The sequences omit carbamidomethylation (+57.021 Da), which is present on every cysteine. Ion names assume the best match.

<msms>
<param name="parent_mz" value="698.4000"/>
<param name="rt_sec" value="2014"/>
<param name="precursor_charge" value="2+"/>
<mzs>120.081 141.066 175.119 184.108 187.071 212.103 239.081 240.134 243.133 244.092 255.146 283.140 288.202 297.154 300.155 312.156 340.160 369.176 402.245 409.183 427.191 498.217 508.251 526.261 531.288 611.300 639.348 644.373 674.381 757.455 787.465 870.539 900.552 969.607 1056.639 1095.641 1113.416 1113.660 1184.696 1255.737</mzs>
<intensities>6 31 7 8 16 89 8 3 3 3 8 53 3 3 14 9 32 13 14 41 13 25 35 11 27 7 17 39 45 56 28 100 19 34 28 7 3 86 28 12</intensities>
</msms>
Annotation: b(1) 141.066; y(1) 175.119; a(2) 184.108; b(2) 212.103; int(LE) 243.133; int(EN) 244.092; a(3) 255.146; b(3) 283.140; y(2) 288.202; b(4) 340.160; y(3) 402.245; b(5)-18 409.183; b(5) 427.191; b(6)-18 508.251; b(6) 526.261; y(4) 531.288; b(7) 639.348; y(5) 644.373; y(6) 757.455; y(7) 870.539; y(8) 969.607; y(9) 1056.639; y(10)-18 1095.641; y(10) 1113.660; y(11) 1184.696; y(12) 1255.737
Sequence: (carb)-PAAGSVILLENLR
Reliability: 99%
Elemental formula: C61H106N18O19
Calculated monoisotopic mass: 1394.7882 Da
Mass error: -1.9 ppm
Matched intensity: 80%
Protein match: Phosphoglycerate kinase 1 (PGK1, P00558)
Taxon: Homo sapiens
Measured neutral mass: 1394.785 Da

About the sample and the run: The sample was sourced from Homo sapiens. Sample conditions: run type: fraction series; strain: HEK293; material: cells; fraction: 04. Fragmentation by HCD.